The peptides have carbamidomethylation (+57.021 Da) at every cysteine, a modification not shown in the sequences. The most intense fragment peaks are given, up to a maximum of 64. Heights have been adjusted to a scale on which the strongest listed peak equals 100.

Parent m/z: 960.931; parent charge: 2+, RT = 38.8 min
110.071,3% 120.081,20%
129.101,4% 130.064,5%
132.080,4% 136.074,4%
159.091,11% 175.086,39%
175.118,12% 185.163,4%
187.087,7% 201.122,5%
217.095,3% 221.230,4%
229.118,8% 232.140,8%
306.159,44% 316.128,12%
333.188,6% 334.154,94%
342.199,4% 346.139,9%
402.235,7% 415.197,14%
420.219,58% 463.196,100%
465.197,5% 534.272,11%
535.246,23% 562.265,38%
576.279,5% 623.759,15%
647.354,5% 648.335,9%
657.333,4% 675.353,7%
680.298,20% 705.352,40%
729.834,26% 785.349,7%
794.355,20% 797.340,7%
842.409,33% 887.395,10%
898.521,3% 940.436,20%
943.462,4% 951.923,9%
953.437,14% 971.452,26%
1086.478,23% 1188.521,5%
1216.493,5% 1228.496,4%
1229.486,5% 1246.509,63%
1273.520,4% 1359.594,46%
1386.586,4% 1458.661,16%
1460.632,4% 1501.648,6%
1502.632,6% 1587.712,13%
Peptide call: FWEVICDEHGIDSTGR [almost certain]
Modified residues: only the fixed ones | Molecular formula: C83H121N23O28S | Theoretical neutral mass: 1919.8472 Da | Matched intensity: 85% | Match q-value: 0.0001 | Measured neutral mass: 1919.847 Da | Order not fixed by the main ion series: none
Matched peaks:
y1	175.12
y2	232.14
y3	333.19
y4	420.22
y5	535.25
y6	648.34
y7	705.35
y8	842.41
y9	971.45
y10	1086.48
y11	1246.51
y11++	623.76
y12	1359.59
y12++	680.30
y13	1458.66
y13++	729.83
y14	1587.71
y14++	794.36
y15++	887.40
b2	334.15
b3	463.20
b4	562.27
b5	675.35
b10	1273.52
b12	1501.65
y9-H2O	953.44
y11-H2O	1228.50
y11-NH3	1229.49
y14-H2O++	785.35
b5-H2O	657.33
a2	306.16
a4	534.27
a5	647.35
parent-H2O++	951.92
int EV-CO	201.12
int EV	229.12
int WE	316.13
int EVI	342.20
int WEV	415.20
imm(H)	110.07
imm(F)	120.08
imm(W)	159.09

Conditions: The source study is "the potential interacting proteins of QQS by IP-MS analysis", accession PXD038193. Species of origin: Arabidopsis thaliana. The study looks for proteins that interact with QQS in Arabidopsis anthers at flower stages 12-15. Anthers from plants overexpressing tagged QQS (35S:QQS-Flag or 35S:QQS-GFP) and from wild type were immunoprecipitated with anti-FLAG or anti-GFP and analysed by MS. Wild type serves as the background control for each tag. Protease used: trypsin. Recorded with HCD fragmentation (instrument: LTQ).